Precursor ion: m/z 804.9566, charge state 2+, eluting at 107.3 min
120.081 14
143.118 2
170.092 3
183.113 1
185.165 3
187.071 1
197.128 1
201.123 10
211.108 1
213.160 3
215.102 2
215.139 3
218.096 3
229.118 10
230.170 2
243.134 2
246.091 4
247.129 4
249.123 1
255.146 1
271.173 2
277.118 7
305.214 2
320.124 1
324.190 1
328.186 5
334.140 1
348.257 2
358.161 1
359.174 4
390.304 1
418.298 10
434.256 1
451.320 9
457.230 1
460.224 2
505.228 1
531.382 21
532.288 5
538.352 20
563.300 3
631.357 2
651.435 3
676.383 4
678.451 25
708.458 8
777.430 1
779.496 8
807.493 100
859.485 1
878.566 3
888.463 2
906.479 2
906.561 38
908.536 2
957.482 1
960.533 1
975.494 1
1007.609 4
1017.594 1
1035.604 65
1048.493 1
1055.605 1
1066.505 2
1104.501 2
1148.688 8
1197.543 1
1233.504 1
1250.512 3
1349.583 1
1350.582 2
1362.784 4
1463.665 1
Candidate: (tmtpro)-LIFEVELVDID
Assignment confidence: very strong, 99%
Lower-ranked matches: none close
Modified residues: a TMTpro tag on the N-terminus
Elemental formula: C69[13C]7H122N12[15N]2O23
Error: +0.2 ppm
Bonds covered: 8 of 10
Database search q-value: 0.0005
Protein: peptidylprolyl isomerase (Fkbp3, A6HBS9)
Location: 214-224
Protein's organism: Rattus norvegicus
Precursor neutral mass: 1607.899 Da
Matched peaks: 807.49 = b4 | 1035.60 = b6 | 906.56 = b5 | 678.45 = b3 | 531.38 = b2 | 120.08 = Imm-F | 229.12 = y2-H2O | 418.30 = b1 | 1148.69 = b7 | 779.50 = a4 | 277.12 = internal FE | 328.19 = internal LVD | 1362.78 = b9 | 247.13 = y2 | 1007.61 = a6 | 185.17 = internal LV-CO | 213.16 = internal LV | 878.57 = a5 | 215.14 = internal EL-CO | 243.13 = internal EL | 305.21 = intact tag | 215.10 = internal VD | 390.30 = a1 | 457.23 = internal ELVD | 358.16 = internal EVE | 505.23 = internal FEVE | 249.12 = internal FE-CO | 1017.59 = b6-H2O

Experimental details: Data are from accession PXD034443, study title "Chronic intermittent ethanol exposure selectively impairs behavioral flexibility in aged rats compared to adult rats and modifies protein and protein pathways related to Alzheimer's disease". organism=Rattus norvegicus. Hippocampus homogenized in 8 M urea/HEPES by sonication, reduced with TCEP, alkylated with iodoacetamide, trypsin digested; TMTpro labelled, fractionated, phosphopeptides enriched for phospho runs; analysed on Q Exactive HF. Sample details: material: hippocampus; time: young adult (8 weeks old at start); tmt mix: ethanol gavage and water gavage rats; fraction: 23. Proteolytic enzyme: trypsin. The peptides were measured on Q Exactive HF.